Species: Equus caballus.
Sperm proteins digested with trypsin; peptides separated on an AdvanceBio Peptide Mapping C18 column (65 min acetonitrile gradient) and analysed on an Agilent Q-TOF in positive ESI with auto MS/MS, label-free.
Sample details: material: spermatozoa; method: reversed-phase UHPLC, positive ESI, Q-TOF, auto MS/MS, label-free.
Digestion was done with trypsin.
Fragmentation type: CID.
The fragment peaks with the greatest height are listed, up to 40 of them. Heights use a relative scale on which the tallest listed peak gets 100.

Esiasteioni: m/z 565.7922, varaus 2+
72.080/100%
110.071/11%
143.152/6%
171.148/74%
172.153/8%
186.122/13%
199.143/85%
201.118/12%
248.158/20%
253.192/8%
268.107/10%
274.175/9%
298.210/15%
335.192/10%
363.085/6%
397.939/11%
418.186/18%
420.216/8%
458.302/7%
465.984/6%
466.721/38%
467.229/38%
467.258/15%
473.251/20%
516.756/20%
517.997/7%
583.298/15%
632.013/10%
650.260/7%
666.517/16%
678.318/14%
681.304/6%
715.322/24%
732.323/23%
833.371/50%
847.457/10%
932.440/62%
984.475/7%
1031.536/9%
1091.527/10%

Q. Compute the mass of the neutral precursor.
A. (m/z − 1.00728) × 2 = 1129.570 Da.

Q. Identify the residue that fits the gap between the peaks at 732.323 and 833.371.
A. They sit 101.048 apart, and that matches threonine (T) (residue mass 101.048).

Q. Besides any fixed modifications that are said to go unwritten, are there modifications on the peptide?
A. None to report.

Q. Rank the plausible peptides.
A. VVVTMEHSTK (secure)

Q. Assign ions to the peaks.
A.
mz,ion
248.158,y2+
335.192,y3+
732.323,y6+
833.371,y7+
932.440,y8+
466.721,y8++
199.143,b2+
298.210,b3+
984.475,b9+
171.148,a2+
72.080,immonium V
110.071,immonium H
172.153,a2+ isotope

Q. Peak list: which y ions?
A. y2, y3, y6, y7 and y8.

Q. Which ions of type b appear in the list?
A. b2, b3 and b9.

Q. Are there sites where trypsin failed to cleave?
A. Zero missed sites.

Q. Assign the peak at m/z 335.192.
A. mz=335.192; ion=y3+; description=the last 3 residues (STK), charge 1+